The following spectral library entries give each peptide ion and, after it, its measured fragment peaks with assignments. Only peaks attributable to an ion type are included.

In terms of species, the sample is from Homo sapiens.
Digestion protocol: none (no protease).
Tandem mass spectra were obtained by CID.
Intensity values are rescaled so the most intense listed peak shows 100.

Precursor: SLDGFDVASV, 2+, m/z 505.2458
159.077 1 internal-AS
173.128 3 a2
187.108 3 y2-H2O
201.123 2 b2
205.118 9 y2
215.102 3 internal-DV
258.145 3 y3-H2O
276.155 17 y3
286.139 13 internal-LDG
316.150 2 b3
355.161 11 b4-H2O
357.213 1 y4-H2O
373.172 33 b4
375.224 4 y4
472.240 18 y5-H2O
490.251 39 y5
520.240 100 b5
635.267 6 b6
676.328 1 y7-H2O
694.341 1 y7
716.326 3 b7-H2O
734.336 18 b7
787.362 4 b8-H2O
791.357 8 y8-H2O
805.373 15 b8
809.367 4 y8
874.394 4 b9-H2O
892.404 11 b9
Est. probability: 0.99